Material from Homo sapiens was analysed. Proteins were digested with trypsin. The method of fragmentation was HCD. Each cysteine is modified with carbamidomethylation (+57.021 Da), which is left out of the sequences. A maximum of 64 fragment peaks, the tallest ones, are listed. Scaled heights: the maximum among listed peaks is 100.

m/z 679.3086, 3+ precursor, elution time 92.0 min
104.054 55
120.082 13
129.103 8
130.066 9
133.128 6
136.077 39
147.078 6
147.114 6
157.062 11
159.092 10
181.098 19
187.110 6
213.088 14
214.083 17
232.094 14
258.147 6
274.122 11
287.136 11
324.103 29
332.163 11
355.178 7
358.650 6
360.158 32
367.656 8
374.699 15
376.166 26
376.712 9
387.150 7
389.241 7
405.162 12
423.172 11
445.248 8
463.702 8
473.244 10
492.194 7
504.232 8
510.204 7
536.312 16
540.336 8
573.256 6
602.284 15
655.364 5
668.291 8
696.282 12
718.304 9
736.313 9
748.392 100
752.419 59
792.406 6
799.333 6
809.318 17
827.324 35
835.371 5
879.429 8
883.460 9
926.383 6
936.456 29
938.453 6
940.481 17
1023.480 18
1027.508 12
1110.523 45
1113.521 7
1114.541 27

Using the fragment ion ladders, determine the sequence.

The precursor ion at m/z 679.3086 carries charge 3+, so its neutral mass is 2034.904 Da.

Series: y; read from: C-terminus; start: water plus a proton (19.018):
y1 147.114: +128.096 = K
y3 389.241: +242.127 = a gap that could be E + L/I, or K + N
y4 536.312: +147.071 = F
y6 748.392: +212.080 = a gap that could be D + P
y7 879.429: +131.037 = M
y8 936.456: +57.027 = G
y9 1023.480: +87.024 = S
y10 1110.523: +87.043 = S
Whole peptide (MH+) minus the last y ion: 925.39 = a gap that this step does not resolve

Starting from a proton (1.007), the b series reads from the N-terminus:
b2 324.103: +323.096 = a gap that could be C(+57.02) + Y
b3 423.172: +99.069 = V
b4 510.204: +87.032 = S
b5 696.282: +186.078 = W
b6 827.324: +131.042 = M
b7 926.383: +99.059 = V

Combined: <gap 323.096>VSWMVSSGM<gap 212.080>F<gap 242.127>K. These steps give only the mass of each gap.

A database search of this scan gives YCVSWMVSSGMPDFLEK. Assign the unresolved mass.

323.096: YC[+57.0215], 323.094 by calculation
212.080: PD, 212.080 by calculation
242.127: LE, 242.127 by calculation
Its calculated mass is 2034.889 Da, and the precursor gives 2034.904.

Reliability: 0.99
Fragment assignments: imm. M 104.054; imm. F 120.082; y1-18 129.103; y2-17^2 130.066; imm. Y 136.077; y1 147.114; imm. W 159.092; VS internal 187.110; PD internal 213.088; SSG-18 internal 214.083; SSG internal 232.094; y2-18 258.147; SW internal 274.122; b2 324.103; PDF internal 360.158; y6^2 374.699; y3 389.241; b3-18 405.162; b3 423.172; PDFL internal 473.244; b4-18 492.194; VSWM internal 504.232; b4 510.204; y4 536.312; PDFLE internal 602.284; a5 668.291; b5 696.282; y6 748.392; a6 799.333; b6-18 809.318; b6 827.324; y7 879.429; b7 926.383; y8 936.456; y9 1023.480; y10 1110.523